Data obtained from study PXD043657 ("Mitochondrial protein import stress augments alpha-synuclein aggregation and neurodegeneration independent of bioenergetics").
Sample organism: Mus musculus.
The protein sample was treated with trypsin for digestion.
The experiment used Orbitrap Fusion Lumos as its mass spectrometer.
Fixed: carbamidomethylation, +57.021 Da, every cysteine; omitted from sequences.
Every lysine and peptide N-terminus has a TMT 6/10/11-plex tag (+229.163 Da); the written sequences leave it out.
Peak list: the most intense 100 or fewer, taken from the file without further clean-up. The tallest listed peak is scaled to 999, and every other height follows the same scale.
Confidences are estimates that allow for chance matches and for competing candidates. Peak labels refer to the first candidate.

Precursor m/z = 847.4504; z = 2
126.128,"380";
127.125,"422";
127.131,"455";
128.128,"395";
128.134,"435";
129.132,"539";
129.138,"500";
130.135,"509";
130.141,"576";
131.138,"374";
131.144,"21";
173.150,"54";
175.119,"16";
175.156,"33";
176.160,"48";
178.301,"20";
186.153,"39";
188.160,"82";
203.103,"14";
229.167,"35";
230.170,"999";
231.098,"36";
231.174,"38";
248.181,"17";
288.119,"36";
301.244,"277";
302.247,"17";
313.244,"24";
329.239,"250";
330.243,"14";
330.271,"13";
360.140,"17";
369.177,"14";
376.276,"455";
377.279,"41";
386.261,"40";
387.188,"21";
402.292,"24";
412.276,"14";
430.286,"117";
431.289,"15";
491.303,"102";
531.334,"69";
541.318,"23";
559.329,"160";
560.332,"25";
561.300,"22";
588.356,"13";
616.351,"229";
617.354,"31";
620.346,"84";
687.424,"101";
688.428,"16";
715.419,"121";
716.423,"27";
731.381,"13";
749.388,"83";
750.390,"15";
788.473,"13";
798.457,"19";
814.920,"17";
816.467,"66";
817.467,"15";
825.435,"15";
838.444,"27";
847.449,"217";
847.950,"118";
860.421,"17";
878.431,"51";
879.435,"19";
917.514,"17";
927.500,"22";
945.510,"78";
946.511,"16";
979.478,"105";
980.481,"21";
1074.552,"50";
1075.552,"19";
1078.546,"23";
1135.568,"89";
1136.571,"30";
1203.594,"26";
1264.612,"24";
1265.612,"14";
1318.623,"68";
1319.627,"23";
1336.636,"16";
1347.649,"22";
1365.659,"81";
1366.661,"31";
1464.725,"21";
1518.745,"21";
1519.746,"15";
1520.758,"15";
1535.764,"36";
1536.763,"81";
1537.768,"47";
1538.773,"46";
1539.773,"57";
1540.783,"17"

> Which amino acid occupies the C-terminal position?
K (lysine).

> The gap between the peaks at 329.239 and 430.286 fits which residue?
For a gap of 101.047, the match is threonine (T), with residue mass 101.048.

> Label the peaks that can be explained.
| m/z | ion |
|---|---|
| 376.28 | y1 +K |
| 491.30 | y2 +D |
| 620.35 | y3 +E |
| 749.39 | y4 +E |
| 878.43 | y5 +E |
| 979.48 | y6 +T |
| 1078.55 | y7 +V |
| 1135.57 | y8 +G |
| 1264.61 | y9 +E |
| 1365.66 | y10 +T |
| 329.24 | b1 +V |
| 430.29 | b2 +T |
| 559.33 | b3 +E |
| 616.35 | b4 +G |
| 715.42 | b5 +V |
| 816.47 | b6 +T |
| 945.51 | b7 +E |
| 1074.55 | b8 +E |
| 1203.59 | b9 +E |
| 1318.62 | b10 +D |
| 731.38 | y4-H2O |
| 860.42 | y5-H2O |
| 1347.65 | y10-H2O |
| 412.28 | b2-H2O |
| 541.32 | b3-H2O |
| 798.46 | b6-H2O |
| 927.50 | b7-H2O |
| 301.24 | a1 |
| 402.29 | a2 |
| 531.33 | a3 |
| 588.36 | a4 |
| 687.42 | a5 |
| 788.47 | a6 |
| 917.51 | a7 |
| 838.44 | p-H2O++ |
| 847.45 | p++ |
| 203.10 | int TE-CO |
| 231.10 | int TE |
| 288.12 | int TEG |
| 360.14 | int TEE |
| 387.19 | int TEGV |
| 230.17 | tag ion |
| 126.13 | tag reporter |
| 127.13 | tag reporter |
| 127.13 | tag reporter |
| 128.13 | tag reporter |
| 128.13 | tag reporter |
| 129.13 | tag reporter |
| 129.14 | tag reporter |
| 130.14 | tag reporter |
| 130.14 | tag reporter |
| 131.14 | tag reporter |
| 131.14 | tag reporter |
| 231.17 | tag ion 13C |
| 302.25 | a1 13C |
| 330.24 | b1 13C |
| 377.28 | y1 13C |
| 431.29 | b2 13C |
| 560.33 | b3 13C |
| 617.35 | b4 13C |
| 688.43 | a5 13C |
| 716.42 | b5 13C |
| 750.39 | y4 13C |
| 817.47 | b6 13C |
| 847.95 | p++ 13C |
| 879.44 | y5 13C |
| 946.51 | b7 13C |
| 980.48 | y6 13C |
| 1075.55 | b8 13C |
| 1136.57 | y8 13C |
| 1265.61 | y9 13C |
| 1319.63 | b10 13C |
| 1366.66 | y10 13C |

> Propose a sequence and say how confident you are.
1. VTEGVTEEEDK (confidence 0.99)